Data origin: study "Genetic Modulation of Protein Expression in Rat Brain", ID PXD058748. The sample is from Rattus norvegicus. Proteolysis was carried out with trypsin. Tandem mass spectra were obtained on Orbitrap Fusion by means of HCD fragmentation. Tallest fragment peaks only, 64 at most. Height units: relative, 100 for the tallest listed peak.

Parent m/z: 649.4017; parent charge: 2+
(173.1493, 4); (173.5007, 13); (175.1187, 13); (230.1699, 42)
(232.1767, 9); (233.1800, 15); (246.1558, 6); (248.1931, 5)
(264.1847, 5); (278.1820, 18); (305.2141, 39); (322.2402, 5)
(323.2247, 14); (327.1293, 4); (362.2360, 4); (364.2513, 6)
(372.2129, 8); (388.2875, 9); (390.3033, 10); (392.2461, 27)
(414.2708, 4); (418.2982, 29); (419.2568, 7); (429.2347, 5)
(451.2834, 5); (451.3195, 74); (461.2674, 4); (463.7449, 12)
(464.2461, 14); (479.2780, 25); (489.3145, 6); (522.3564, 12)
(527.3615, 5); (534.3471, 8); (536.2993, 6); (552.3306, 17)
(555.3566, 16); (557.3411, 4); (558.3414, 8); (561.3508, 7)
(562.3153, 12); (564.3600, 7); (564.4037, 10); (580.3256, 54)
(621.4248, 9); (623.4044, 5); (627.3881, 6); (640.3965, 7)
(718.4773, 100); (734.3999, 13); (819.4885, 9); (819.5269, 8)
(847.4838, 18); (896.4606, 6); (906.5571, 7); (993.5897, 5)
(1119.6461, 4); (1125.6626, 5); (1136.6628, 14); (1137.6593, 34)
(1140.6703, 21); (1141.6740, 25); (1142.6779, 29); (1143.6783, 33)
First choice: [+304.2071]-SSTPGLK[+304.2071] [0.99]
Modified residues: a TMTpro tag on the N-terminus and a TMTpro tag on K7; Chemical formula: C45[13C]14H102N10[15N]4O17; Calculated mass: 1296.7898 Da; Precursor error: -0.8 ppm; Intensity explained: 46%; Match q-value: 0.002; Protein's organism: Rattus norvegicus; Precursor neutral mass: 1296.789 Da
Interpreted peaks: y4 718.4773, y1 451.3195, b3 580.3256, whole tag 305.2141, b1 392.2461, b2 479.2780, b6 847.4838, a3 552.3306, b5 734.3999, b3-H2O 562.3153, y2 564.4037, y3 621.4248, a6 819.4885, y5 819.5269, y6 906.5571, prec-H2O(2+) 640.3965, a1 364.2513, a2 451.2834, b2-H2O 461.2674